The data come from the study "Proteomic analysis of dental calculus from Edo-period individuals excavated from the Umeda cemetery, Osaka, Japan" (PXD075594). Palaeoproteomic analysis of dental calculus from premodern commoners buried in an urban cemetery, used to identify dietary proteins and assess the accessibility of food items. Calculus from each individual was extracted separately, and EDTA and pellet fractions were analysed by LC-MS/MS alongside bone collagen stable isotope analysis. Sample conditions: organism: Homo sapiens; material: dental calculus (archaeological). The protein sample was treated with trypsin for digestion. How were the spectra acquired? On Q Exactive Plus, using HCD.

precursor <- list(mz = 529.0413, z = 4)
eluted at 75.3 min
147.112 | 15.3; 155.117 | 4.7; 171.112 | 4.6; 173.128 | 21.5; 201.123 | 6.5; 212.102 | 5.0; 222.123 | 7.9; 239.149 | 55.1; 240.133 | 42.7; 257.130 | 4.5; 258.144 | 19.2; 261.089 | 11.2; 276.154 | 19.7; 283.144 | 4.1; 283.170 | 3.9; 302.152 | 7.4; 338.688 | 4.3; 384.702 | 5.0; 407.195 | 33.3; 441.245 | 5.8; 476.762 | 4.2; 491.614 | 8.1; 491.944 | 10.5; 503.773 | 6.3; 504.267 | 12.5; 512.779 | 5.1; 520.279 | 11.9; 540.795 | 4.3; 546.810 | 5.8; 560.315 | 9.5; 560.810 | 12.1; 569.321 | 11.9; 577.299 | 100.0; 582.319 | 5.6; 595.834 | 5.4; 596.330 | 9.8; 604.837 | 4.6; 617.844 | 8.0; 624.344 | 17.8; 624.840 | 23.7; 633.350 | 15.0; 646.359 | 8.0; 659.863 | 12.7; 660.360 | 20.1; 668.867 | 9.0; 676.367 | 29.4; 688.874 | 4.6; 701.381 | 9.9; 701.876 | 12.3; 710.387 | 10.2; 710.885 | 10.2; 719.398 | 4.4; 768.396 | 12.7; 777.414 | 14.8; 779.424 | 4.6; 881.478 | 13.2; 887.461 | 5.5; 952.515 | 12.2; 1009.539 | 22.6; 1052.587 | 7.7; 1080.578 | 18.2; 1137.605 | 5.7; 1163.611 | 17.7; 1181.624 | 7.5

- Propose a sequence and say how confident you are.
  QKPGQSRLELAGATVGIMEK
How sure: firm

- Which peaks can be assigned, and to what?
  {"147.112": "y1", "171.112": "int. GI", "173.128": "int. TV-CO", "201.123": "int. TV", "239.149": "b2-H2O", "240.133": "b2-NH3", "258.144": "y2-H2O", "261.089": "int. ME", "276.154": "y2", "302.152": "int. GIM", "338.688": "y6++", "407.195": "y3", "503.773": "b9-H2O++", "504.267": "b9-NH3++", "512.779": "b9++", "520.279": "y4", "560.315": "b10-H2O++", "560.810": "b10-NH3++", "569.321": "b10++", "577.299": "y5", "595.834": "b11-H2O++", "596.330": "b11-NH3++", "604.837": "b11++", "624.344": "b12-H2O++", "624.840": "b12-NH3++", "633.350": "b12++", "659.863": "b13-H2O++", "660.360": "b13-NH3++", "668.867": "b13++", "676.367": "y6", "710.387": "b14-H2O++", "710.885": "b14-NH3++", "719.398": "b14++", "777.414": "y7", "887.461": "y9-H2O"}

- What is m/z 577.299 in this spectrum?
  Peak m/z 577.299 -> y5: the last 5 residues (GIMEK), charge 1+.

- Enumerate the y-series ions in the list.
  y1, y2, y3, y4, y5, y6 and y7.